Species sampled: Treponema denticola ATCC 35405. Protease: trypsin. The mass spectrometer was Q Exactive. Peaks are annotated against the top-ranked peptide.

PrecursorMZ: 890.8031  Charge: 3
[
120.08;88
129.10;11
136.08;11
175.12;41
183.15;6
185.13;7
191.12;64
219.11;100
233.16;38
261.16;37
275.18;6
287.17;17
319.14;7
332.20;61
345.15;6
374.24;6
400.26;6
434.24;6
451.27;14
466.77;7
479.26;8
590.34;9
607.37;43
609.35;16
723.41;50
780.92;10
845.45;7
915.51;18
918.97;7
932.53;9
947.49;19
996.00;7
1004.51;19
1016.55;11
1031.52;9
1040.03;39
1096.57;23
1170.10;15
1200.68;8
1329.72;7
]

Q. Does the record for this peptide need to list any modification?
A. None.

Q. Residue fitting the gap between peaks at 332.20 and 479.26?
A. Gap: 147.06 | Match: phenylalanine (F) | Residue mass: 147.07

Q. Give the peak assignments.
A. y1 +R 175.12 | y4 +YLR 607.37 | y7 +PID 932.53 | y7^2+ 466.77 | y10^2+ +ALT 609.35 | y12^2+ +VE 723.41 | y13^2+ +D 780.92 | y15^2+ +FE 918.97 | y16^2+ +G 947.49 | y17^2+ +N 1004.51 | y18^2+ +A 1040.03 | y19^2+ +L 1096.57 | y20^2+ +F 1170.10 | b2 +AF 219.11 | b3 +L 332.20 | b4 +F 479.26 | y4-NH3 590.34 | y7-NH3 915.51 | y8-NH3 1016.55 | y10-NH3 1200.68 | y11-NH3 1329.72 | y17-NH3^2+ 996.00 | y18-NH3^2+ 1031.52 | a2 191.12 | a4 451.27 | internal LA 185.13 | internal FL-CO 233.16 | internal FL 261.16 | internal NGF 319.14 | internal LFL 374.24 | immonium F 120.08 | immonium Y 136.08

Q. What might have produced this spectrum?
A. AFLFLANGFEDVEALTPIDYLRR (99%)